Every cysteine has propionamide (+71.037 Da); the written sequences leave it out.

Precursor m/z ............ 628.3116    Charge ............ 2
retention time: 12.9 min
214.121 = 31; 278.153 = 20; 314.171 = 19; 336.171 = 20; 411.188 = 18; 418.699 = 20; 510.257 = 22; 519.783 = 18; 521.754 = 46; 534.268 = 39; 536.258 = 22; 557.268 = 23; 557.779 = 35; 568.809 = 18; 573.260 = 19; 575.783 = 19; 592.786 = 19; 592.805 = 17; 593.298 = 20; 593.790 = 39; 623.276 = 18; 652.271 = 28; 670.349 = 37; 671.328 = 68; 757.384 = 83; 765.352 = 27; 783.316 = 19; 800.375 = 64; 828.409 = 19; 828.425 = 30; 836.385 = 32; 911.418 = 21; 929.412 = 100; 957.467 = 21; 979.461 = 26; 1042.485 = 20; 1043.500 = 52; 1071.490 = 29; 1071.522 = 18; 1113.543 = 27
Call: AAALEEHNAAMK
Conf.: 0.99
Mods: none; Precursor mass error: +4.8 ppm; Explained intensity: 46%; Bonds covered: 9 of 11; Observed mass: 1254.609 Da
Annotation: 929.412 is y8, 671.328 is y6, 800.375 is y7, 521.754 is y9++, 534.268 is y5, 836.385 is b8, 214.121 is b3, 1113.543 is y10, 557.268 is y10++, 911.418 is y8-H2O, 418.699 is b8++, 278.153 is y2, 336.171 is y6++, 1042.485 is y9, 314.171 is int(ALE), 592.786 is y11++

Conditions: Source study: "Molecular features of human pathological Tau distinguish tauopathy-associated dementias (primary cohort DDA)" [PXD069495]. The biological material was derived from Homo sapiens. Conditions of this sample: material: cerebral cortex; clinical group: chronic traumatic encephalopathy; extract: sarkosyl-insoluble fraction. Peptides were generated by digestion with trypsin. Acquired on timsTOF Pro.